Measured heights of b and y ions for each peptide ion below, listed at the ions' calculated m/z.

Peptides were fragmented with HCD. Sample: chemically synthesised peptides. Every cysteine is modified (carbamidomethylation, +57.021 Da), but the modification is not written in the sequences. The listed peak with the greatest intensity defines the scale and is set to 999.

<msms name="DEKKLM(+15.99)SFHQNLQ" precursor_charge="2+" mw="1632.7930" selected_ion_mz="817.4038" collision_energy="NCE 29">
<mz>147.076 245.077 260.160 373.172 374.203 501.267 502.262 566.776 614.351 630.806 639.321 687.827 695.369 744.369 759.890 761.386 786.389 873.421 995.487 1020.457 1132.546 1133.541 1260.604 1261.636</mz>
<ab>410 40 150 50 70 150 130 100 210 240 270 709 240 999 240 100 60 160 80 170 130 230 60 140</ab>
<ion>"y1" "b2" "y2" "b3" "y3" "b4" "y4" "b9++" "b5" "b10++" "y5" "b11++" "y11++" "b12++" "y12++" "b6" "y6" "y7" "b8" "y8" "b9" "y9" "b10" "y10"</ion>
</msms>

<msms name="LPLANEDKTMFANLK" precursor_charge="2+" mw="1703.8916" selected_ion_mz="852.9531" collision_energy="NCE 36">
<mz>147.113 211.144 260.197 324.228 374.240 395.265 441.240 445.277 592.345 691.343 723.386 753.378 796.411 824.433 952.528 1067.555 1196.598 1310.641 1381.678</mz>
<ab>370 999 270 180 230 140 30 260 200 60 160 40 150 180 60 120 40 60 160</ab>
<ion>"y1" "b2" "y2" "b3" "y3" "b4" "b8++" "y4" "y5" "y12++" "y6" "b7" "y14++" "y7" "y8" "y9" "y10" "y11" "y12"</ion>
</msms>

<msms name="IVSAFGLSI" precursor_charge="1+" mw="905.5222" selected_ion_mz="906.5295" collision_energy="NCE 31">
<mz>213.160 219.134 300.192 332.218 371.229 518.297 536.308 575.319 688.403 775.435</mz>
<ab>924 874 649 150 874 624 524 999 200 175</ab>
<ion>"b2" "y2" "b3" "y3" "b4" "b5" "y5" "b6" "b7" "b8"</ion>
</msms>

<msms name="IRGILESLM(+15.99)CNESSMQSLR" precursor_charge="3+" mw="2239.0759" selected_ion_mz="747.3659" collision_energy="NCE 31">
<mz>175.119 270.192 288.203 375.235 440.298 503.294 515.292 553.382 634.334 682.425 716.850 721.366 769.457 808.398 882.541 937.441 1029.576 1051.484 1211.514</mz>
<ab>340 50 60 340 80 300 50 270 190 340 80 549 470 999 639 400 330 310 380</ab>
<ion>"y1" "b2" "y2" "y3" "b4" "y4" "b9++" "b5" "y5" "b6" "b12++" "y6" "b7" "y7" "b8" "y8" "b9" "y9" "y10"</ion>
</msms>

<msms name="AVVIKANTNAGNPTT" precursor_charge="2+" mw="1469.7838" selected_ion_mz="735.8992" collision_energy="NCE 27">
<mz>171.113 221.113 270.181 318.166 383.265 432.209 456.269 489.230 491.788 511.360 520.298 560.267 577.320 582.397 601.312 625.846 650.846 674.310 676.370 696.440 775.358 797.488 911.531 960.438 982.568 1039.589 1088.533 1153.632 1201.617 1300.686</mz>
<ab>250 70 240 999 90 50 10 20 20 20 10 30 30 70 10 20 10 20 30 60 20 40 30 10 50 50 60 450 50 20</ab>
<ion>"b2" "y2" "b3" "y3" "b4" "y4" "b9++" "y5" "b10++" "b5" "b11++" "y6" "b12++" "b6" "y12++" "b13++" "y13++" "y7" "b14++" "b7" "y8" "b8" "b9" "y10" "b10" "b11" "y11" "b12" "y12" "y13"</ion>
</msms>

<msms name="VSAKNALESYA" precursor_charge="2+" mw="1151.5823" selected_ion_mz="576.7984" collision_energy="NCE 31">
<mz>187.108 253.118 340.150 342.706 386.240 407.227 450.743 500.283 571.320 684.404 813.446 900.479 966.489 1053.521</mz>
<ab>260 999 150 70 70 170 180 200 450 529 519 879 110 140</ab>
<ion>"b2" "y2" "y3" "b7++" "b4" "b8++" "b9++" "b5" "b6" "b7" "b8" "b9" "y9" "y10"</ion>
</msms>